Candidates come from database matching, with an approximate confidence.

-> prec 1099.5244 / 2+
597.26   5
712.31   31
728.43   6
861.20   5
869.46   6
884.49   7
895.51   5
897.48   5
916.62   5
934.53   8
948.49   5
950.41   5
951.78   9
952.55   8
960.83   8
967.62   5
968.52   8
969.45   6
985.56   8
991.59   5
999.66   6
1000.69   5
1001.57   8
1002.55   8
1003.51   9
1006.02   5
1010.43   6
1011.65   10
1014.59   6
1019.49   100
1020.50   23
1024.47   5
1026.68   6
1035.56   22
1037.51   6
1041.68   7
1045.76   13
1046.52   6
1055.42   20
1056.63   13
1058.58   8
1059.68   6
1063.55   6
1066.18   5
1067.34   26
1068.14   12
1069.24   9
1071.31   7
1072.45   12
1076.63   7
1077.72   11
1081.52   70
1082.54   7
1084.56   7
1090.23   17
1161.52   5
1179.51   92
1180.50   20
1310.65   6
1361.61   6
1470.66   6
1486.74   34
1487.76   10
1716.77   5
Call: APDVVDDPPLPLM[Oxidation]SQESLTSA (confidence 0.90)
Mods: oxidation on M13; Monoisotopic mass: 2197.0460 Da; Matched intensity: 43%; Backbone bonds with an ion: 4 of 20; Specificity: one end was not made by the enzyme; Stretches of unproven order: A1-V5, P8-L10, P11-A21
What each peak is: {"b6": 597.26, "b7": 712.31, "a10": 991.59, "b10-H2O": 1001.57, "b10": 1019.49, "b10 isotope": 1020.50, "precursor-H2O^2+": 1090.23, "y11-H2O": 1161.52, "y11": 1179.51, "y11 isotope": 1180.50, "y14": 1486.74, "y14 isotope": 1487.76, "y16": 1716.77}

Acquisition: Sample conditions: run type: standard; material: synthetic tryptic peptide pool. Fragment spectra were generated by CID and measured on Orbitrap Fusion ETD. Expect fragment mass errors of up to 0.5 m/z. The peptides are synthetic standards.